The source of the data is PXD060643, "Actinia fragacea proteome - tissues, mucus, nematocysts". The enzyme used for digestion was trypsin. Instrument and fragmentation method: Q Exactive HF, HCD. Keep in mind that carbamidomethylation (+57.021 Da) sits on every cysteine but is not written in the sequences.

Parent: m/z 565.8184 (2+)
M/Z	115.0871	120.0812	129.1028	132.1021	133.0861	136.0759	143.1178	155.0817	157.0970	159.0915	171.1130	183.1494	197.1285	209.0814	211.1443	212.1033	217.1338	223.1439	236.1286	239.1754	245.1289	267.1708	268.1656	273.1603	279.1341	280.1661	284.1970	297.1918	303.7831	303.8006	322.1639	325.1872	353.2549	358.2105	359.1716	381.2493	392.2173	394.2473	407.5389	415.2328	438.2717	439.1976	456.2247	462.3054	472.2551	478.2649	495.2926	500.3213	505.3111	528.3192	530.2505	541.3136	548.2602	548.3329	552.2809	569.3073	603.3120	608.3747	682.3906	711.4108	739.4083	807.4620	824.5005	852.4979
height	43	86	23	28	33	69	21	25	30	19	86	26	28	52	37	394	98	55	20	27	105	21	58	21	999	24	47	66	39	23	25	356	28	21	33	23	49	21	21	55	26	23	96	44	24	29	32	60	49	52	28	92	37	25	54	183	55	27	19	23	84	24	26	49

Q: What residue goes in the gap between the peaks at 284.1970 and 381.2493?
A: They sit 97.0523 apart, and that matches proline (P) (residue mass 97.0528).

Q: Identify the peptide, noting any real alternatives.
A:
  LGLPFPNLPY	0.99

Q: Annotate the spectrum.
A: 120.0812: imm F; 136.0759: imm Y; 143.1178: a(2); 171.1130: b(2); 268.1656: GLP internal; 279.1341: y(2); 284.1970: b(3); 325.1872: PNL internal; 353.2549: a(4); 358.2105: LPF internal; 359.1716: FPN internal; 381.2493: b(4); 392.2173: y(3); 415.2328: GLPF internal; 456.2247: PFPN internal; 472.2551: FPNL internal; 500.3213: a(5); 528.3192: b(5); 569.3073: PFPNL internal; 603.3120: y(5); 739.4083: b(7); 824.5005: a(8); 852.4979: b(8)

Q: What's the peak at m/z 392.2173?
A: The ion y(3) accounts for m/z 392.2173: the last 3 residues (LPY), charge 1+.

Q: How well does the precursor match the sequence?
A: The theoretical m/z is 565.8159, which gives an error of +4.5 ppm.

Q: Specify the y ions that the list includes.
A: y2, y3 and y5.

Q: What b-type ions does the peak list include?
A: b2, b3, b4, b5, b7 and b8.